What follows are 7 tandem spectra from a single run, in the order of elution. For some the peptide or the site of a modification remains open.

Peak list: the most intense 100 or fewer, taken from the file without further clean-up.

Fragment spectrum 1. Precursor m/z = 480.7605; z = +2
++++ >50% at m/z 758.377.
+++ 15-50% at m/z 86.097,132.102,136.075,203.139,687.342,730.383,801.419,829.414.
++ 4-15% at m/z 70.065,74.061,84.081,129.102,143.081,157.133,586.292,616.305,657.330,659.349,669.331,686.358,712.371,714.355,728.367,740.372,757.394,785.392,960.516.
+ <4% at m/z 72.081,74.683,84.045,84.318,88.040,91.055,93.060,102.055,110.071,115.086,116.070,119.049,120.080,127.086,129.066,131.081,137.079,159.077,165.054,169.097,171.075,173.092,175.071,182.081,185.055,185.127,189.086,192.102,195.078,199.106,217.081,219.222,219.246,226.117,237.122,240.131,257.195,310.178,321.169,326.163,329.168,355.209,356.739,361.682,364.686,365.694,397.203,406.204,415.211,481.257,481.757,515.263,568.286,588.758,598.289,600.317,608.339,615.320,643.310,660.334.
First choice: TPRSSSAAAL
Estimated probability: 0.80
Also possible: ERATSAAAAL, 0.05
More than one peptide fits the precursor and some of the fragments.
Annotation (top candidate): 132.102 y1; 203.139 y2; 199.106 b2; 355.209 b3; 616.305 b6; 687.342 b7; 758.377 b8; 829.414 b9; 415.211 b9++; 185.127 y2-H2O; 598.289 b6-H2O; 669.331 b7-H2O; 740.372 b8-H2O; 406.204 b9-H2O++; 74.061 a1; 659.349 a7; 730.383 a8; 801.419 a9; 115.086 AA-CO internal; 131.081 SA-CO internal; 143.081 AA internal; 159.077 SA internal; 175.071 SS internal; 586.292 PRSSSA internal; 70.065 immonium P; 86.097 immonium L/I

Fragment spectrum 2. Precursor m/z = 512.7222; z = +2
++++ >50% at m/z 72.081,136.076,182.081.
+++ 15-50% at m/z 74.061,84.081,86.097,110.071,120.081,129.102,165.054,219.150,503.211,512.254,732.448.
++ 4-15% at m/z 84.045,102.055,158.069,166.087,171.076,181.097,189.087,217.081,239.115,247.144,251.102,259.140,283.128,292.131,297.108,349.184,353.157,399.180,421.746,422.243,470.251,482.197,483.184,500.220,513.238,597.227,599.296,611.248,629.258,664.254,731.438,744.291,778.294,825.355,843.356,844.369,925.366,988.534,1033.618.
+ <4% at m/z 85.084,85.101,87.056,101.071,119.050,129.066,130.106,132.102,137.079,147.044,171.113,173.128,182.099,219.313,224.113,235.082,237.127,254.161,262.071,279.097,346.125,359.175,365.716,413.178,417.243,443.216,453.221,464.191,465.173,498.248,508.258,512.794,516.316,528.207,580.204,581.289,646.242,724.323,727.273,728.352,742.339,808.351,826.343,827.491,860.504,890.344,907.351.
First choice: VFNHTEDY
Estimated probability: 0.98
Organism: Homo sapiens; Residues the ladder does not order: none
Annotation: 182.081 y1; 297.108 y2; 664.254 y5; 778.294 y6; 925.366 y7; 247.144 b2; 498.248 b4; 599.296 b5; 843.356 b7; 279.097 y2-H2O; 646.242 y5-H2O; 907.351 y7-H2O; 581.289 b5-H2O; 825.355 b7-H2O; 826.343 b7-NH3; 413.178 b7-H2O++; 219.150 a2; 470.251 a4; 239.115 HT internal; 346.125 TED internal; 353.157 NHT internal; 482.197 NHTE internal; 483.184 HTED internal; 500.220 FNHT internal; 72.081 immonium V; 74.061 immonium T; 84.045 immonium E-H2O; 87.056 immonium N; 102.055 immonium E; 110.071 immonium H; 120.081 immonium F; 136.076 immonium Y; 137.079 immonium Y isotope

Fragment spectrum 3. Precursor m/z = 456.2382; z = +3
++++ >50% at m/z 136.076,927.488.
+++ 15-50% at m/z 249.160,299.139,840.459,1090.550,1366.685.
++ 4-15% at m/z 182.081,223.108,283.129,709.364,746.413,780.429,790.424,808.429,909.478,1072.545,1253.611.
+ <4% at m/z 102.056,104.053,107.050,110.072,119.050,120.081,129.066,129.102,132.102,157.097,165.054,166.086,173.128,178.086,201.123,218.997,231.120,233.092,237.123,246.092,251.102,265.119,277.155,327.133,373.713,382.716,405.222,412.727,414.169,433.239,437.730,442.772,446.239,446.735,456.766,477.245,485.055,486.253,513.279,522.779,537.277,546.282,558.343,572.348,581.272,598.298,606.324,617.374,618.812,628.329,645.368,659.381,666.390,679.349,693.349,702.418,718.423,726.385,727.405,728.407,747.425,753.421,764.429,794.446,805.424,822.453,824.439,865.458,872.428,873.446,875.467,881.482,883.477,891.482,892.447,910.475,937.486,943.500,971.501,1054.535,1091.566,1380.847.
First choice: IYEGKSGHILSY
Estimated probability: 0.85
Residues the ladder does not order: E3-H8, I9-S11
Annotation: 182.081 y1; 1090.550 y10; 1253.611 y11; 277.155 b2; 872.428 b8; 251.102 y2-H2O; 943.500 y9-H2O; 1072.545 y10-H2O; 249.160 a2; 173.128 LS-CO internal; 201.123 LS internal; 102.056 immonium E; 110.072 immonium H; 136.076 immonium Y

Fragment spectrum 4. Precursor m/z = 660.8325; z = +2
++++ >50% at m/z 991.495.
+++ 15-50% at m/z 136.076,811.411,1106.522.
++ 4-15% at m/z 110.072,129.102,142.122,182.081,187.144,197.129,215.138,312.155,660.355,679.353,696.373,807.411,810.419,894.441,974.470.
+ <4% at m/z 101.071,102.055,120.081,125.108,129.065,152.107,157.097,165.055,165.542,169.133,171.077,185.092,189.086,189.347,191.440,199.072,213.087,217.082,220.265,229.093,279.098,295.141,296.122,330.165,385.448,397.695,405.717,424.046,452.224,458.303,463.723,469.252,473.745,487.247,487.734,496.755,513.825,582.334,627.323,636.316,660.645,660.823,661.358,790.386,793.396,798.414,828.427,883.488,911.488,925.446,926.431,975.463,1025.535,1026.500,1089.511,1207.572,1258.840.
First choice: no reliable match

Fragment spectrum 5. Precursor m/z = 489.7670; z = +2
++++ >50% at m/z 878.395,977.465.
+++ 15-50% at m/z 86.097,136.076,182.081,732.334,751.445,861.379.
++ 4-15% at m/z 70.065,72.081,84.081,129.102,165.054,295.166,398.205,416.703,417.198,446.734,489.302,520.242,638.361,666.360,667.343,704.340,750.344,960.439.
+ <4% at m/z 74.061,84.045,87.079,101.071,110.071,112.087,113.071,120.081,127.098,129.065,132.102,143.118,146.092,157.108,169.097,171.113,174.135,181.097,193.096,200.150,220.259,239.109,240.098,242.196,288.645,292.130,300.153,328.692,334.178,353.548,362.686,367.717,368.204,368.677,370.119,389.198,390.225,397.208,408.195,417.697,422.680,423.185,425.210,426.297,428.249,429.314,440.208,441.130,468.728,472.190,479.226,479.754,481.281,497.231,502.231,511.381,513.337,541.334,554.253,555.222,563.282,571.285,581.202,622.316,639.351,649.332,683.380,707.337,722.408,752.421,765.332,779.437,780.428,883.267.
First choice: unknown

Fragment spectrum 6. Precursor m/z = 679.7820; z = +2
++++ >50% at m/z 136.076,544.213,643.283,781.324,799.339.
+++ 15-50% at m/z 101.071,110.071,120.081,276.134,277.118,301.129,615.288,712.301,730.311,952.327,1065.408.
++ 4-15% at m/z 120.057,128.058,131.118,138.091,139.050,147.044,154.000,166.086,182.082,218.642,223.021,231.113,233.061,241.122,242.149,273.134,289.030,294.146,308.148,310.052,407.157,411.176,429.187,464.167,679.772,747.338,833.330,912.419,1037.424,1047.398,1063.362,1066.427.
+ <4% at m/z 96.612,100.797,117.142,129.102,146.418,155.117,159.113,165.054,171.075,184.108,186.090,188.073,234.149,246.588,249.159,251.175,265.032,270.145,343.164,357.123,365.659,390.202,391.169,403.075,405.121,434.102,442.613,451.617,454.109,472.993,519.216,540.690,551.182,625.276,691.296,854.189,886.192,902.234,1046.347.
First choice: no peptide assigned

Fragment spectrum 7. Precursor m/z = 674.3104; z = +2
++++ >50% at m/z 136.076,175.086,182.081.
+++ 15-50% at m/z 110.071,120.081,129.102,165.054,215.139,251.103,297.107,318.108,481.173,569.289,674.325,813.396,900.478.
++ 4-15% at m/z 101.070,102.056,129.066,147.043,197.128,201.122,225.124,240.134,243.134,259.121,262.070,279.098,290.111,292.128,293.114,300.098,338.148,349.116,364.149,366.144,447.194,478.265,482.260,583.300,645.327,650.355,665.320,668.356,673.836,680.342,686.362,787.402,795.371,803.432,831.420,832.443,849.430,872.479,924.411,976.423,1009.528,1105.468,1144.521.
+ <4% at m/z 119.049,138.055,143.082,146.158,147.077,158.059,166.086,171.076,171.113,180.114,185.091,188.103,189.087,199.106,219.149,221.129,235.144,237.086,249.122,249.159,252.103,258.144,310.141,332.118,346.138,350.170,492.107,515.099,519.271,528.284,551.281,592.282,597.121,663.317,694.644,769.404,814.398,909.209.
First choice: not identified

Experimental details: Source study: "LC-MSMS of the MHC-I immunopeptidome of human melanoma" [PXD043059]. Organism: Homo sapiens. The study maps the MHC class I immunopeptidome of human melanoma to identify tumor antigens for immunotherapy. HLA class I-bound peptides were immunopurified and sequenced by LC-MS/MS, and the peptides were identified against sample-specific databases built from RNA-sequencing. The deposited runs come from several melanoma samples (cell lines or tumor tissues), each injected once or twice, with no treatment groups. The experiment did not involve protease digestion of the sample. Source instrument: orbitrap.